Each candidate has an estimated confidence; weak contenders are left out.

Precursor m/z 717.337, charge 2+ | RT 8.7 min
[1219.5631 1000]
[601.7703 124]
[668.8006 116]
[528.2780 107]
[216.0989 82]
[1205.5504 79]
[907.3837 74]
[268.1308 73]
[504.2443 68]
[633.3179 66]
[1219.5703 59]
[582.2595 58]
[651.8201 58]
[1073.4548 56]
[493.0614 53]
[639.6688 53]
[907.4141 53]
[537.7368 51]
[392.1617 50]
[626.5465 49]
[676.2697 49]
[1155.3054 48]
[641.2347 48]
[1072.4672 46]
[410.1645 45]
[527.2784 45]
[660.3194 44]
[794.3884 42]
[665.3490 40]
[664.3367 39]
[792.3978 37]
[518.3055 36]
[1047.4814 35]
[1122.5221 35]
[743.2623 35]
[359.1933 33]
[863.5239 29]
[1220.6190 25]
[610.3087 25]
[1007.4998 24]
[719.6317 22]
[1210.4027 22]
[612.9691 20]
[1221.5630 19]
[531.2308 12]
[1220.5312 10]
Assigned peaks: 359.1933 = y3, 504.2443 = y9^2+, 527.2784 = y5, 601.7703 = y11-17^2+, 664.3367 = y6, 792.3978 = y7, 907.3837 = b8, 1007.4998 = y9, 1122.5221 = y10, 1219.5703 = y11
Proposed sequence: DVPDSQQHPAPDK, 0.99
PTMs: none; Molecular formula: C60H92N18O23; Source protein: Bromodomain-containing protein 2 (BRD4, E1BNS3); Position in protein: 334-346

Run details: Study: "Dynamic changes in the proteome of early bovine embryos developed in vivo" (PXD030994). The sample was prepared from Bos taurus. Sample details: strain: Holstein (donor dams); material: pooled embryos; setting: developed in vivo; time: blastocyst. enzyme=trypsin. For these measurements the instrument was timsTOF Pro.